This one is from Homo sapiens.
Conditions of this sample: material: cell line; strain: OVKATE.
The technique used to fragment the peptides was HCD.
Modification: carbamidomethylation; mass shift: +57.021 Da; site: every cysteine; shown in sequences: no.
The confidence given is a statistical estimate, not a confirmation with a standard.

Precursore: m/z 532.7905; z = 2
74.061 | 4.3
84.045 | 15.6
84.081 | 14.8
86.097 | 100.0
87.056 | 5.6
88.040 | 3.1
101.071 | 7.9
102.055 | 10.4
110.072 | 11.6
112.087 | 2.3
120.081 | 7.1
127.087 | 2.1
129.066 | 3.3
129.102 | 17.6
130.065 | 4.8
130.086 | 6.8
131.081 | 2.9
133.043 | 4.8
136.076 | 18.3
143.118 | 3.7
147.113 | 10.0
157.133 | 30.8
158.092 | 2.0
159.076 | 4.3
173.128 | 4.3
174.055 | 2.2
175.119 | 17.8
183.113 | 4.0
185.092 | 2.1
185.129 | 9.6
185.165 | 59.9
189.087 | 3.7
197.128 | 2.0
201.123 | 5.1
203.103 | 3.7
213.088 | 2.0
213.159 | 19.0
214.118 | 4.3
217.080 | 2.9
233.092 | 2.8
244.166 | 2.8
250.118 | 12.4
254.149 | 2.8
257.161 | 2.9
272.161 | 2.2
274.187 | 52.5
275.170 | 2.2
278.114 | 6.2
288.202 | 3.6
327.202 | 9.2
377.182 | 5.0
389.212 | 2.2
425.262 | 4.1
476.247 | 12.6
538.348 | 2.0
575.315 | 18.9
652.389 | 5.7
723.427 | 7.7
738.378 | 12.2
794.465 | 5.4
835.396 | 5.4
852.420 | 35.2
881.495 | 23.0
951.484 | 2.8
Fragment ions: 86.10 -> imm L/I, 87.06 -> imm N, 88.04 -> imm D, 112.09 -> imm R-NH3, 136.08 -> imm Y, 158.09 -> y1-NH3, 175.12 -> y1, 185.17 -> a2, 213.16 -> b2, 214.12 -> int VN, 250.12 -> int NY-CO, 257.16 -> y2-NH3, 274.19 -> y2, 278.11 -> int NY, 327.20 -> b3, 377.18 -> int VNY, 389.21 -> y3, 476.25 -> y4, 575.32 -> y5, 738.38 -> y6, 835.40 -> y7-NH3, 852.42 -> y7, 951.48 -> y8
Call: LVNYVSDVR, probability 99%
Modified residues: none | Molecular formula: C47H77N13O15 | Mass error: +0.2 ppm | Explained intensity: 60% | Cleavages seen: 8 of 8 | Taxon: Homo sapiens | Measured neutral mass: 1063.566 Da | Order taken from the database: none
Probably co-isolated: AISAANLHLR/2 at m/z 533.31, with 185.13 -> b2, 272.16 -> b3, 288.20 -> y2, 425.26 -> y3, 538.35 -> y4, 652.39 -> y5, 723.43 -> y6, 794.47 -> y7, 881.50 -> y8